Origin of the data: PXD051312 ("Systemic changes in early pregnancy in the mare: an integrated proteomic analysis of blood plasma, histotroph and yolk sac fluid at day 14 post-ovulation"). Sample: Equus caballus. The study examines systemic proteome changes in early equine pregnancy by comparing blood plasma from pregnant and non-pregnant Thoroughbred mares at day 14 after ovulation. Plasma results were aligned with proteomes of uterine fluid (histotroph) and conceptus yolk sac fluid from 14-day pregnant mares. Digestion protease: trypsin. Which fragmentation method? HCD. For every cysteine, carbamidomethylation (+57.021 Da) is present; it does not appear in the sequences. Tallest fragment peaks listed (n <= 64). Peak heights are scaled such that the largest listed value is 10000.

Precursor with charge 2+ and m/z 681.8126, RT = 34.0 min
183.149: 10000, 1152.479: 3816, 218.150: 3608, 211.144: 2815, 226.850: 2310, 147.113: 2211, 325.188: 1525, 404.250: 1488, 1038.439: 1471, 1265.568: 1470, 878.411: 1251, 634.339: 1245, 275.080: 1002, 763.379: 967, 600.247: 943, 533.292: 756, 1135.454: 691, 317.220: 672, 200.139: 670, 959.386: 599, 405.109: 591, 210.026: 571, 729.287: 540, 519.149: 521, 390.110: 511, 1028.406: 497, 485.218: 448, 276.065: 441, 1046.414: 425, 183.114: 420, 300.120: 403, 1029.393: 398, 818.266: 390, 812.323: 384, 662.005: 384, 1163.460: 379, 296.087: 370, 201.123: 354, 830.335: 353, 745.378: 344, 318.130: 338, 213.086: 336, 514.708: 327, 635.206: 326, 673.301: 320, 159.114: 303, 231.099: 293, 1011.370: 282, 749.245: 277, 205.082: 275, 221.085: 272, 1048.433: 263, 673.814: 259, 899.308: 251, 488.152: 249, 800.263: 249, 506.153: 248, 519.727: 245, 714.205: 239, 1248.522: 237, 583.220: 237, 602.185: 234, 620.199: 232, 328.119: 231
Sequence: PLNCDETESVAK - secure
Modifications: only the fixed ones
Precursor error: -1.9 ppm
Matched intensity: 83%
Taxon: Equus caballus
Observed mass: 1361.611 Da
Order taken from the database: none
Identified fragments: 147.11 y1+ | 218.15 y2+ | 317.22 y3+ | 404.25 y4+ | 533.29 y5+ | 634.34 y6+ | 763.38 y7+ | 878.41 y8+ | 1038.44 y9+ | 519.73 y9++ | 1152.48 y10+ | 1265.57 y11+ | 211.14 b2+ | 325.19 b3+ | 485.22 b4+ | 600.25 b5+ | 729.29 b6+ | 830.34 b7+ | 959.39 b8+ | 1046.41 b9+ | 200.14 y2-H2O+ | 201.12 y2-NH3+ | 745.38 y7-H2O+ | 1135.45 y10-NH3+ | 583.22 b5-NH3+ | 812.32 b7-H2O+ | 1028.41 b9-H2O+ | 1029.39 b9-NH3+ | 183.15 a2+ | 673.30 precursor-NH3++ | 213.09 internal ET-H2O | 231.10 internal ET | 275.08 internal NC | 276.07 internal CD | 300.12 internal TES-H2O | 318.13 internal TES | 390.11 internal NCD | 405.11 internal CDE | 506.15 internal CDET | 519.15 internal NCDE